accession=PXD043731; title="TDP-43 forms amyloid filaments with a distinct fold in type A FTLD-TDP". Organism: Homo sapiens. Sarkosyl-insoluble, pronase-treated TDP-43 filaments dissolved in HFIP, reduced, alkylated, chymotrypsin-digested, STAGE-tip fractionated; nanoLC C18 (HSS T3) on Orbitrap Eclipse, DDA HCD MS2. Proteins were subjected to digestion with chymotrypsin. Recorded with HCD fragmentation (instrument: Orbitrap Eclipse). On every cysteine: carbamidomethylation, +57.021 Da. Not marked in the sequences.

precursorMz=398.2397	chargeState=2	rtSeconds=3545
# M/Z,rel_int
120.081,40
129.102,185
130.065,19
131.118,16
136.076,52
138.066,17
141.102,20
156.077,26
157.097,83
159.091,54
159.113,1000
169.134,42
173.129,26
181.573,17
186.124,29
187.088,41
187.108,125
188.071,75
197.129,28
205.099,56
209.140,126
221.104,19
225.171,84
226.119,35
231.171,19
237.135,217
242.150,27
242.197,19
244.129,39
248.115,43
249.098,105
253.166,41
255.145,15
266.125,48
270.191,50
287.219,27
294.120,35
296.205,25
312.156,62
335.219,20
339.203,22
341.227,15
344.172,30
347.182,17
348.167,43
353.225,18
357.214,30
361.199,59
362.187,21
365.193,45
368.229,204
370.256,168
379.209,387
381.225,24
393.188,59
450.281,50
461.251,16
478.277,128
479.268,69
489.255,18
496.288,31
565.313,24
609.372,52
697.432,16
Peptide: SVLQHVL
How sure: strong
Modifications: none
Molecular formula: C36H62N10O10
Backbone bonds with an ion: 4 of 6
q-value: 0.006
Species: Homo sapiens
What each peak is: 159.11 -> a2, 187.11 -> b2, 231.17 -> y2, 365.19 -> internal QHV, 368.23 -> y3, 379.21 -> internal LQH, 478.28 -> y4-H2O, 496.29 -> y4, 565.31 -> b5, 609.37 -> y5